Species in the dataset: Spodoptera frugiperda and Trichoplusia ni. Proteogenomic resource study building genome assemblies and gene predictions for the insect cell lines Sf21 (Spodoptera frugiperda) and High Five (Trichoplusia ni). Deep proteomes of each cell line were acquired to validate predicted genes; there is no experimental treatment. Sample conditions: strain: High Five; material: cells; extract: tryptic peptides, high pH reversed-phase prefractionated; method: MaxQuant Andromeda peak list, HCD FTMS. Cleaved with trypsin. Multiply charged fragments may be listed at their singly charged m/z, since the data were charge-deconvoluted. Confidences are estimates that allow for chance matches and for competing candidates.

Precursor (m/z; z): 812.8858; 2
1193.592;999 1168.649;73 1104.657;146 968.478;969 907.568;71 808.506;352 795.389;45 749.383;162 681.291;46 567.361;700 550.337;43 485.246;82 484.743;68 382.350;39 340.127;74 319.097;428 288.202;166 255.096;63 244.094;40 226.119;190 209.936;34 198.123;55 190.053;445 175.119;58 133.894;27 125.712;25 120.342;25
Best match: (+42.01)-M(+15.99)ELPQPPQDQDLR (confidence 99%)
Molecular formula: C68H109N19O25S
Explained intensity: 66%
Bonds covered: 6 of 12
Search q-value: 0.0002
Measured neutral mass: 1623.757 Da
Stretches of unproven order: P4-Q5, P6-D11
Annotated peaks: 175.12 y1; 288.20 y2; 968.48 y8; 484.74 y8++; 1193.59 y10; 190.05 b1; 319.10 b2; 255.10 b2-CH4SO; 198.12 PQ-CO internal; 226.12 PQ internal; 244.09 QD internal; 485.25 y8++ M+1